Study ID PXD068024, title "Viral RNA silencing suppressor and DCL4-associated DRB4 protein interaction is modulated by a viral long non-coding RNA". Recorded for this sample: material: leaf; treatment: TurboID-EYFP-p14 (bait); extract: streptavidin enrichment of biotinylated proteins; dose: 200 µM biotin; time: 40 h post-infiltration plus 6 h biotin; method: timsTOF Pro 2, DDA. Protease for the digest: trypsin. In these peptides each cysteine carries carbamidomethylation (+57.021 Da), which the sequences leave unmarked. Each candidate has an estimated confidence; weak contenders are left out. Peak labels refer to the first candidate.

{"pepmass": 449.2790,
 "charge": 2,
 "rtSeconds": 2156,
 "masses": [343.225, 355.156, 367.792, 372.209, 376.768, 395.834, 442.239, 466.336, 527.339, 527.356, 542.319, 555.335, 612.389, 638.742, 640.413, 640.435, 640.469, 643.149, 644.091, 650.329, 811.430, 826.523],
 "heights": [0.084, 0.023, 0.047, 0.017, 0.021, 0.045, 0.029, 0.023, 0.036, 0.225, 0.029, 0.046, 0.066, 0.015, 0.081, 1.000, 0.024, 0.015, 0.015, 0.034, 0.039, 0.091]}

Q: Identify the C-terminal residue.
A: K, that is, lysine.

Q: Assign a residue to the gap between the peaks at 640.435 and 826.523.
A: The difference is 186.088, which corresponds to tryptophan (W), residue mass 186.079.

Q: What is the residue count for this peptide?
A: The peptide has 8 residues.

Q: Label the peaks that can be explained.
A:
y(5)	527.356
y(6) +L	640.435
y(7) +W	826.523
b(4)	442.239
b(5) +L	555.335
a(5)	527.339

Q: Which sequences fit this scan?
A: AWLALPVK, probability 0.99

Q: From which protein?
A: ERBB-3 BINDING PROTEIN 1 (LOC104223493, A0A1U7VZQ1, Nicotiana sylvestris), residues 351 to 358; number of other genes with the same peptide: 2.